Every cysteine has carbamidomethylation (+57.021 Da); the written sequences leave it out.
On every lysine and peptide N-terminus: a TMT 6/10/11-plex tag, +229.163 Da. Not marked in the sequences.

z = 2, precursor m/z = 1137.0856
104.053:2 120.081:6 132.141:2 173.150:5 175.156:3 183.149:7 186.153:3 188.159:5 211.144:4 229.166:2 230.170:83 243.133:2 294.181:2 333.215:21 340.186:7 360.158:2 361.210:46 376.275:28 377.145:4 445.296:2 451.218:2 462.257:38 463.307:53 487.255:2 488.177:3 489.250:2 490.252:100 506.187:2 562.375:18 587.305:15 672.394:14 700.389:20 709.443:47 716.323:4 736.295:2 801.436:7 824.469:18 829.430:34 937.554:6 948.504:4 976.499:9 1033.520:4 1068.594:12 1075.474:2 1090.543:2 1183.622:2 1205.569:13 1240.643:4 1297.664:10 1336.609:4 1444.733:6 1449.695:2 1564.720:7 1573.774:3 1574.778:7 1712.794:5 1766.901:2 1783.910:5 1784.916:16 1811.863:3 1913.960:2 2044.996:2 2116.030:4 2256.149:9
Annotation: 490.252: b2, 230.170: cleaved tag, 463.307: y2, 709.443: y4, 361.210: b1, 462.257: a2, 829.430: b5, 376.275: y1, 333.215: a1, 700.389: b4, 824.469: y5, 562.375: y3, 587.305: b3, 672.394: a4, 1205.569: b9, 1068.594: y7, 1297.664: y10, 976.499: b6, 1564.720: b12, 801.436: a5, 340.186: int EPI, 183.149: int PI-CO, 120.081: Imm-F, 937.554: y6, 1444.733: y11, 1783.910: y14, 1033.520: b7, 211.144: int PI, 1336.609: b10, 948.504: a6, 377.145: int FGGD, 1240.643: y9, 1573.774: y12, 104.053: Imm-M, 487.255: int PIEF, 1183.622: y8, 1090.543: b8, 1449.695: b11, 243.133: int IE, 445.296: y2-H2O, 360.158: int DMI
ID: MEPIEFGGDMIDFVSK
Confidence in the match: 99%
Close rivals: none found
Modified residues: only the fixed ones | Chemical formula: C97[13C]8H163N19[15N]2O30S2 | Matched intensity: 88% | Cleavages seen: 15 of 15 | From protein: Probable cysteine desulfurase (csd, P63518) | Organism: Staphylococcus aureus | Observed mass: 2272.157 Da | Stretches of unproven order: none

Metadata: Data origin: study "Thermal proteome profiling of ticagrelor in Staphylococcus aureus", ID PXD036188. The sample analysed here came from Staphylococcus aureus. Recorded for this sample: tmt mix: ticagrelor doses and temperatures (2D thermal proteome profiling). The proteins underwent trypsin digestion. The experiment used Q Exactive as its mass spectrometer.